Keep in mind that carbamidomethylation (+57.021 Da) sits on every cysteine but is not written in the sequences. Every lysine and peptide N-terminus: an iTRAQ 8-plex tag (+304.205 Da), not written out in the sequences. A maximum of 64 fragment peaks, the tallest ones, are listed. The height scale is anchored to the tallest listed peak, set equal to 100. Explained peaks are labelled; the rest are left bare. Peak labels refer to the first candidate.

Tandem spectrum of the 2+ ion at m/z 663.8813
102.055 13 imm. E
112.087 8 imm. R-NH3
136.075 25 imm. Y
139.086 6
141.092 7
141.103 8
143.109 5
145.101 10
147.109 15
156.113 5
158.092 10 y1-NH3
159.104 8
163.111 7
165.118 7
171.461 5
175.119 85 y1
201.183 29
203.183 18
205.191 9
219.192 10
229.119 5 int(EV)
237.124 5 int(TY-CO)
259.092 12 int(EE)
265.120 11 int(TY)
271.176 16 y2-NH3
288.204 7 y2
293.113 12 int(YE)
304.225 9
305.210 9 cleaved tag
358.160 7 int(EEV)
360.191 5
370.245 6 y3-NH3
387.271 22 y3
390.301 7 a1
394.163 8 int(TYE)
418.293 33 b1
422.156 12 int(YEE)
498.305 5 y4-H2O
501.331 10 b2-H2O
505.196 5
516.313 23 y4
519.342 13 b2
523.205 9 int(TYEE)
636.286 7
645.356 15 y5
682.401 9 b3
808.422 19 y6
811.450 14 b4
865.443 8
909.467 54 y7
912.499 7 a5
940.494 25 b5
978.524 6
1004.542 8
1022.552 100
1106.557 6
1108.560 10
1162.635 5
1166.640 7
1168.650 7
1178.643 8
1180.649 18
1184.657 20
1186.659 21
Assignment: LTYEEVLR
Estimated confidence: 0.99
PTMs: only the fixed ones
Elemental formula: C53[13C]7H99N14[15N]O18
Theoretical neutral mass: 1325.7498 Da
Explained intensity: 56%

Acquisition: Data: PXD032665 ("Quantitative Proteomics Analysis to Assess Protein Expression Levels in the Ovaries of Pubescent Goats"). Source species: Capra hircus. The sample: strain: Anhui white goat; material: ovary; itraq mix: prepubertal and pubertal ovaries. Proteolytic enzyme: trypsin. Instrument = Q Exactive HF.